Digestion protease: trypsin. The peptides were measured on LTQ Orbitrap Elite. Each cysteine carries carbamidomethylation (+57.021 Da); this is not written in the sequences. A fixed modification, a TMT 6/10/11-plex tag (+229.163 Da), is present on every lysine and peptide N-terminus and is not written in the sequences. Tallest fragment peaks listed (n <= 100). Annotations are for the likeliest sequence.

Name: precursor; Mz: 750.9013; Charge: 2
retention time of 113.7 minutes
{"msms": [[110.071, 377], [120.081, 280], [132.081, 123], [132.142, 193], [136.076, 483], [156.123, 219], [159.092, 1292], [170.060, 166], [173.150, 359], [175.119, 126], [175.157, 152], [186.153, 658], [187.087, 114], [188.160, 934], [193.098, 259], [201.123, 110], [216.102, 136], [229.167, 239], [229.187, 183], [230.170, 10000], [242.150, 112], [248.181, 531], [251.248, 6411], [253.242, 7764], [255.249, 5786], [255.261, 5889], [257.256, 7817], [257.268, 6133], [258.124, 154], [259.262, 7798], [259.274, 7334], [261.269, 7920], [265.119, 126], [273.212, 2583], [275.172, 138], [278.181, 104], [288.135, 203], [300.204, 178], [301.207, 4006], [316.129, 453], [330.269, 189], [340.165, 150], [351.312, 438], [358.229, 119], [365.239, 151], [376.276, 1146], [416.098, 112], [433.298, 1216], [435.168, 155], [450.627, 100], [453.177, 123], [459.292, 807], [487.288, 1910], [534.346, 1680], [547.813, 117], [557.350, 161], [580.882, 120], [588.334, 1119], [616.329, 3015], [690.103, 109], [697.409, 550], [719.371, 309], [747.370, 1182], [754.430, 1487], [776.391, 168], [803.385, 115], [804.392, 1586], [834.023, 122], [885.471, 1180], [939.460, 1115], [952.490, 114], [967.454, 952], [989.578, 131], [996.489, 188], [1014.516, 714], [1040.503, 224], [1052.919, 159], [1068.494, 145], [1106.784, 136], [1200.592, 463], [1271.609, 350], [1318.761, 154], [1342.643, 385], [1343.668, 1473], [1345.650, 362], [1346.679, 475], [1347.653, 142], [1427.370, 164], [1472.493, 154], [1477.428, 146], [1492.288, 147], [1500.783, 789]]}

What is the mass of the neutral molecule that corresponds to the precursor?
(m/z − 1.00728) × 2 = 1499.788 Da.

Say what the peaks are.
376.28 y1, 433.30 y2, 534.35 y3, 697.41 y4, 754.43 y5, 885.47 y6, 1014.52 y7, 1200.59 y8, 301.21 b1, 487.29 b2, 616.33 b3, 747.37 b4, 804.39 b5, 967.45 b6, 1068.49 b7, 273.21 a1, 459.29 a2, 588.33 a3, 719.37 a4, 776.39 a5, 939.46 a6, 1040.50 a7, 1500.78 p, 453.18 internal MGYT, 136.08 immonium Y, 159.09 immonium W, 230.17 cleaved tag

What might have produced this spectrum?
AWEMGYTGK (99%)

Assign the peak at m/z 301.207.
m/z: 301.207 | Ion: b1 | Description: the first residue (A), charge 1+

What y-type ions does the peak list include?
y1, y2, y3, y4, y5, y6, y7 and y8.

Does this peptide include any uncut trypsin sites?
No.